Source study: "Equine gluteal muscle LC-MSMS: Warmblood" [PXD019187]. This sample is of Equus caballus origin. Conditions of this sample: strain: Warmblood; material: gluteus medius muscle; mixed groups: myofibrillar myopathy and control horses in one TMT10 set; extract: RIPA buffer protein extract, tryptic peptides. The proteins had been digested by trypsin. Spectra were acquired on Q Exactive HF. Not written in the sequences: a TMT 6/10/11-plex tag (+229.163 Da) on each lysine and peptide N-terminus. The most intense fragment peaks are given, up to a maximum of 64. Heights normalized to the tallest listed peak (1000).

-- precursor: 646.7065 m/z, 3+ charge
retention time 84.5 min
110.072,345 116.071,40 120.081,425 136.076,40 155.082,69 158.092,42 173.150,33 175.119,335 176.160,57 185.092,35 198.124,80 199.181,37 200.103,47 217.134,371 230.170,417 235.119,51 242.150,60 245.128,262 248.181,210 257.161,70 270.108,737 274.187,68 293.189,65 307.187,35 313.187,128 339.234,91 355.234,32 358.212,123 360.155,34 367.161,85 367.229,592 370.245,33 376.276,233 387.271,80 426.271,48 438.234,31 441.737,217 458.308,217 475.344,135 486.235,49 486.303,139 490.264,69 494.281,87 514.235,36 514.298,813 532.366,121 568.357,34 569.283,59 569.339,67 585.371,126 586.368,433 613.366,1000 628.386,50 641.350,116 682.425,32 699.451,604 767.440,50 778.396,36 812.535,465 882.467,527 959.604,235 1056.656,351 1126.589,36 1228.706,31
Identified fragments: 175.119 [y1+]; 274.187 [y2+]; 387.271 [y3+]; 458.308 [y4+]; 586.368 [y5+]; 699.451 [y6+]; 812.535 [y7+]; 959.604 [y8+]; 1056.656 [y9+]; 1228.706 [y11+]; 367.229 [b1+]; 514.298 [b2+]; 613.366 [b3+]; 307.187 [b3++]; 767.440 [b5+]; 882.467 [b6+]; 441.737 [b6++]; 490.264 [b7++]; 1126.589 [b8+]; 158.092 [y1-NH3+]; 257.161 [y2-NH3+]; 370.245 [y3-NH3+]; 569.339 [y5-NH3+]; 682.425 [y6-NH3+]; 339.234 [a1+]; 486.303 [a2+]; 585.371 [a3+]; 155.082 [int(PG)]; 200.103 [int(QA)]; 217.134 [int(PF-CO)]; 242.150 [int(LQ)]; 245.128 [int(PF)]; 270.108 [int(PGD)]; 313.187 [int(LQA)]; 355.234 [int(LLQ)]; 358.212 [int(PFL)]; 360.155 [int(DPF)]; 367.161 [int(PGDP)]; 426.271 [int(LLQA)]; 514.235 [int(PGDPF)]; 110.072 [immonium H]; 120.081 [immonium F]; 230.170 [whole tag]
Proposed peptide: HFVPGDPFLLQALVR (confidence 99%)
Mods: only the fixed ones
Formula: C90[13C]4H145N22[15N]O21
Share of listed intensity explained: 86%
Cleavages seen: 14 of 14
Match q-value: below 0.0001
Protein match: C4a anaphylatoxin (LOC100059239, A0A9L0R7H5)
Position in protein: 377-391
Protein's organism: Equus caballus
Order not shown by the fragments: none